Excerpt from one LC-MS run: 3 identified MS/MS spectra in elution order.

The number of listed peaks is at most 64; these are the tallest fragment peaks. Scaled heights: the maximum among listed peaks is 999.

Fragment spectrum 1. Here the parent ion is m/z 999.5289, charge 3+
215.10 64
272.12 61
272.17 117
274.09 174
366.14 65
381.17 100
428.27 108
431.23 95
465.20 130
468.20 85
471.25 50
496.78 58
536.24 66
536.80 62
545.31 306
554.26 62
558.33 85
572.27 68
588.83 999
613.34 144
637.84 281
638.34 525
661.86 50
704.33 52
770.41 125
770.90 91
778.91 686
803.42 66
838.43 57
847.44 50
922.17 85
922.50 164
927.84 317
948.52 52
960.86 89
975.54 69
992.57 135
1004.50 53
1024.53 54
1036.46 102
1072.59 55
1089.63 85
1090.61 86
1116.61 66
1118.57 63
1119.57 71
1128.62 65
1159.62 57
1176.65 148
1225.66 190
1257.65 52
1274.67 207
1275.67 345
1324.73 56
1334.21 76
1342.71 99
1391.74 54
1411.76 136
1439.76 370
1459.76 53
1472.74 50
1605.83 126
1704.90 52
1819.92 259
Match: DVPPLQAARPAPPEPPADSPPAGPLERPR selected as M+1
Confidence: probable, 90%
Formula: C133H211N39O40; Organism: Homo sapiens; Order taken from the database: P4-R9, P10-A11, P12-E14, P16-A17, P21-E26, P28-R29
Peak labels: 215.10 = b2, 272.17 = y2, 381.17 = internal PPAD, 428.27 = y3, 496.78 = y9^2, 536.80 = y10-NH3^2, 545.31 = y10^2, 588.83 = y11^2, 770.41 = y15-NH3^2, 778.91 = y15^2, 948.52 = b9, 960.86 = y28^3, 975.54 = y9-NH3, 992.57 = y9, 1024.53 = y20^2, 1072.59 = y10-NH3, 1089.63 = y10, 1116.61 = b11, 1159.62 = y11-NH3, 1176.65 = y11, 1274.67 = y12-NH3, 1275.67 = b26-H2O^2, 1334.21 = y26-NH3^2, 1342.71 = y26^2, 1411.76 = a14, 1439.76 = b14, 1459.76 = y14, 1704.90 = b17, 1819.92 = b18

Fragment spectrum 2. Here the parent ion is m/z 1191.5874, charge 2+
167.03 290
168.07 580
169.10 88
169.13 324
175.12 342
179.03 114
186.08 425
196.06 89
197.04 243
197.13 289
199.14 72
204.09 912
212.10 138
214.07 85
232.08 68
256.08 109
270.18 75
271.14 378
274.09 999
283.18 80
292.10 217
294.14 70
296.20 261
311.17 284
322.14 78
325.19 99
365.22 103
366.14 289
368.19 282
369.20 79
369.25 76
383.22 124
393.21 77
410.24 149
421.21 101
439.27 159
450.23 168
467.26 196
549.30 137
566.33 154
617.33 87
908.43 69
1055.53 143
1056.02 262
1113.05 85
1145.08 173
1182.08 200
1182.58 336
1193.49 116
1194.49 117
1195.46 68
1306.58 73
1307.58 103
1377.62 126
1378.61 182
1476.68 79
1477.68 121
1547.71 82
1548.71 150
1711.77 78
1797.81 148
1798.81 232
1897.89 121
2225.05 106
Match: GVNPVVSYAVALSC(cam)Q(deam)C(cam)ALC(cam)RR selected as M+1
Confidence: probable, 90%
Formula: C99H165N31O31S3; Order taken from the database: G1-V2, S7-R20
Peak labels: 175.12 = y1, 271.14 = b3, 296.20 = internal PVV, 311.17 = internal VNP, 322.14 = internal SYA, 368.19 = b4, 410.24 = internal VNPV, 421.21 = internal VSYA, 439.27 = a5, 450.23 = b5-NH3, 467.26 = b5, 549.30 = b6-NH3, 566.33 = b6, 617.33 = internal PVVSYA, 908.43 = y15^2, 1056.02 = y18^2, 1113.05 = y19^2, 1182.08 = precursor-H2O^2, 1182.58 = precursor-NH3^2, 1193.49 = y9-H2O, 1194.49 = y9-NH3, 1306.58 = y10-H2O, 1307.58 = y10-NH3, 1377.62 = y11-H2O, 1378.61 = y11-NH3, 1476.68 = y12-H2O, 1477.68 = y12-NH3, 1547.71 = y13-H2O, 1548.71 = y13-NH3, 1711.77 = y14-NH3, 1797.81 = y15-H2O, 1798.81 = y15-NH3, 1897.89 = y16-NH3, 2225.05 = y19

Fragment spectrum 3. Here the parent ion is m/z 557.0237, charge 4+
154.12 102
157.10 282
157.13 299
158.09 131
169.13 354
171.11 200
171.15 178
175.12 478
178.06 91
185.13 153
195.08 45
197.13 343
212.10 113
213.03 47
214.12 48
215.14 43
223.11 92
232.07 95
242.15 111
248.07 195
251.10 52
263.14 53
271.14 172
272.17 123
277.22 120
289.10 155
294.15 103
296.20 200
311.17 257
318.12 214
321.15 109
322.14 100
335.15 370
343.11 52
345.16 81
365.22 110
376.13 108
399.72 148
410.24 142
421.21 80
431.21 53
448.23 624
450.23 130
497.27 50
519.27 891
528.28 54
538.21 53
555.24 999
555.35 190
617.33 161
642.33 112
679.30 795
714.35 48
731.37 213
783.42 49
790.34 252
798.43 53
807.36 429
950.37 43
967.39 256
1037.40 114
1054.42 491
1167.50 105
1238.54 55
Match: GVNPVVSYAVALSC(cam)QC(cam)ALC(cam)R selected as M+1
Confidence: confident, 98%
Formula: C93H154N28O29S3; Order taken from the database: G1-V2, P4-V10
Peak labels: 157.10 = b2, 157.13 = internal AL-CO, 158.09 = y1-NH3, 169.13 = internal PV-CO, 171.11 = internal AV, 175.12 = y1, 185.13 = internal AL, 197.13 = internal PV, 212.10 = internal NP, 214.12 = internal VN, 223.11 = internal SY-CO, 232.07 = internal C(cam)A, 242.15 = internal AVA, 248.07 = internal SC(cam), 251.10 = internal SY, 271.14 = b3, 289.10 = internal C(cam)Q, 296.20 = internal PVV, 311.17 = internal VNP, 318.12 = y2-NH3, 322.14 = internal SYA, 335.15 = y2, 345.16 = internal C(cam)AL, 376.13 = internal SC(cam)Q, 410.24 = internal VNPV, 421.21 = internal VSYA, 431.21 = y3-NH3, 448.23 = y3, 450.23 = b5-NH3, 519.27 = y4, 617.33 = internal PVVSYA, 679.30 = y5, 790.34 = y6-NH3, 807.36 = y6, 950.37 = y7-NH3, 967.39 = y7, 1037.40 = y8-NH3, 1054.42 = y8, 1167.50 = y9, 1238.54 = y10

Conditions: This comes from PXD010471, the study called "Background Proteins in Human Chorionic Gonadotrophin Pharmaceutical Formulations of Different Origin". Sample from Homo sapiens. Protease for the digest: trypsin. Tandem mass spectra were obtained on Q Exactive by means of HCD fragmentation.